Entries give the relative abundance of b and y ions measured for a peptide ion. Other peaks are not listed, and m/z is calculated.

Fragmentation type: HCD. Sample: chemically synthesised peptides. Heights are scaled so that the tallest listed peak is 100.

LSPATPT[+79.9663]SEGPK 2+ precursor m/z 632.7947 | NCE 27
[147.113,6.0] <y1>
[201.123,7.0] <b2>
[244.166,1.0] <y2>
[301.187,2.0] <y3>
[369.213,1.0] <b4>
[448.692,2.0] <y8^2+>
[470.261,2.0] <b5>
[517.262,4.0] <y5>
[532.737,100.0] <y10^2+>
[576.253,8.0] <y11^2+>
[795.328,18.0] <y7>
[896.376,10.0] <y8>
[967.413,5.0] <y9>
[1064.466,11.0] <y10>
[1118.477,2.0] <b11>

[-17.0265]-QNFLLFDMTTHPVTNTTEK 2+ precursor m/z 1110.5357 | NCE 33
[147.113,8.0] <y1>
[226.082,2.0] <b2>
[276.155,6.0] <y2>
[373.151,100.0] <b3>
[377.203,8.0] <y3>
[478.251,6.0] <y4>
[486.235,90.0] <b4>
[513.764,1.0] <y9^2+>
[592.294,6.0] <y5>
[599.319,30.0] <b5>
[680.332,4.0] <y12^2+>
[693.341,13.0] <y6>
[737.846,2.0] <y13^2+>
[746.387,5.0] <b6>
[792.410,3.0] <y7>
[811.380,5.0] <y14^2+>
[861.414,4.0] <b7>
[867.922,4.0] <y15^2+>
[889.463,55.0] <y8>
[924.464,1.0] <y16^2+>
[1026.521,9.0] <y9>
[1127.569,6.0] <y10>
[1228.617,7.0] <y11>
[1331.609,1.0] <b11>
[1359.657,7.0] <y12>
[1474.684,10.0] <y13>
[1621.753,11.0] <y14>
[1734.837,3.0] <y15>

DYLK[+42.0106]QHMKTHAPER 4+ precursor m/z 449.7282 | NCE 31
[175.119,21.0] <y1>
[201.111,11.0] <y3^2+>
[279.098,18.0] <b2>
[305.159,15.0] <y5^2+>
[355.683,9.0] <y6^2+>
[369.522,3.0] <y9^3+>
[401.214,69.0] <y3>
[412.208,3.0] <y10^3+>
[419.730,4.0] <y7^2+>
[468.910,75.0] <y11^3+>
[472.251,53.0] <y4>
[485.250,11.0] <y8^2+>
[506.605,100.0] <y12^3+>
[553.780,29.0] <y9^2+>
[560.959,3.0] <y13^3+>
[609.310,67.0] <y5>
[617.809,24.0] <y10^2+>
[702.862,23.0] <y11^2+>
[710.358,16.0] <y6>
[838.453,11.0] <y7>
[969.493,9.0] <y8>

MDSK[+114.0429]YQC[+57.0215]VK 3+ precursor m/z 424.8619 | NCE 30
[136.075,23.0] <imm Y>
[147.113,33.0] <y1>
[246.181,11.0] <y2>
[247.075,19.0] <b2>
[288.626,1.0] <b4^2+>
[334.107,2.0] <b3>
[349.171,3.0] <y5^2+>
[406.212,54.0] <y3>
[470.239,12.0] <y6^2+>
[513.755,7.0] <y7^2+>
[534.270,41.0] <y4>
[571.269,7.0] <y8^2+>
[576.245,2.0] <b4>
[697.334,100.0] <y5>
[939.472,4.0] <y6>

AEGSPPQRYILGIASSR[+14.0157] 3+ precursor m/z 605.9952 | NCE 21
[201.087,21.0] <b2>
[258.108,3.0] <b3>
[274.164,3.0] <y5^2+>
[276.167,3.0] <y2>
[302.674,1.0] <y6^2+>
[345.140,22.0] <b4>
[359.216,12.0] <y7^2+>
[363.199,13.0] <y3>
[434.236,28.0] <y4>
[442.193,2.0] <b5>
[493.738,16.0] <b9^2+>
[547.320,12.0] <y5>
[550.280,58.0] <b10^2+>
[575.341,2.0] <y10^2+>
[604.341,62.0] <y6>
[606.822,53.0] <b11^2+>
[635.333,26.0] <b12^2+>
[687.896,9.0] <y12^2+>
[691.875,18.0] <b13^2+>
[717.425,44.0] <y7>
[727.394,12.0] <b14^2+>
[736.423,100.0] <y13^2+>
[770.910,2.0] <b15^2+>
[779.939,7.0] <y14^2+>
[808.449,83.0] <y15^2+>
[830.509,2.0] <y8>
[986.469,3.0] <b9>
[1099.553,8.0] <b10>
[1269.659,3.0] <b12>

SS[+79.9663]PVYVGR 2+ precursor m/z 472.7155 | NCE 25
[175.119,2.0] <y1>
[232.140,14.0] <y2>
[255.038,25.0] <b2>
[331.209,25.0] <y3>
[345.700,82.0] <y6^2+>
[429.199,1.0] <y7^2+>
[451.159,5.0] <b4>
[494.272,100.0] <y4>
[593.341,45.0] <y5>
[690.393,58.0] <y6>

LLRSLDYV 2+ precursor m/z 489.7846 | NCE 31
[118.086,19.0] <y1>
[227.175,2.0] <b2>
[281.150,8.0] <y2>
[349.713,4.0] <b6^2+>
[383.277,3.0] <b3>
[470.309,2.0] <b4>
[583.393,4.0] <b5>
[698.420,100.0] <b6>
[752.394,6.0] <y6>
[861.483,25.0] <b7>
[865.478,3.0] <y7>